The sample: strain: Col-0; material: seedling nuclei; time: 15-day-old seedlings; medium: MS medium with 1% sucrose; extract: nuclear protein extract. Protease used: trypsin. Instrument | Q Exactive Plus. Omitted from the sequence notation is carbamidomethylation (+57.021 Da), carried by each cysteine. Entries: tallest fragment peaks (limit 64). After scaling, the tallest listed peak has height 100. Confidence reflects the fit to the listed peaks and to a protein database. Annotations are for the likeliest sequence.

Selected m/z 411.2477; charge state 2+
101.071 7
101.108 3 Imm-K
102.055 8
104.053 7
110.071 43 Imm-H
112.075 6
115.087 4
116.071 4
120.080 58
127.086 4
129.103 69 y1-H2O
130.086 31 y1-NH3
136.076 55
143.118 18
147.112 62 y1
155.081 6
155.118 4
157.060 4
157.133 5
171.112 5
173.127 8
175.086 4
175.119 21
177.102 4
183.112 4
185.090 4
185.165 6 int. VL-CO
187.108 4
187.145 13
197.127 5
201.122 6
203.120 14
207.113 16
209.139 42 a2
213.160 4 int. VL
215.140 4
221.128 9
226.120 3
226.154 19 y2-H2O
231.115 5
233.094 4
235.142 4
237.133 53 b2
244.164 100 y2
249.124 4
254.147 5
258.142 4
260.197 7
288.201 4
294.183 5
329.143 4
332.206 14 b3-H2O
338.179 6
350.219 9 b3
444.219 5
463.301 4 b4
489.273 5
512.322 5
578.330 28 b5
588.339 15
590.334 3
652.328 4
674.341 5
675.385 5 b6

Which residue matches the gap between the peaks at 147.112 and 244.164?
The gap comes to 97.052. The residue that fits is proline (P), residue mass 97.053.

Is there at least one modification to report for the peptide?
No, none to report.

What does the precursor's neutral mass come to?
Result 820.481 Da; calc: (m/z − 1.00728) × 2.

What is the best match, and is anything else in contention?
HVLLDPK (prob. 0.99)

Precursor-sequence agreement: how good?
Referenced to the computed m/z of 411.2476, the error is +0.2 ppm.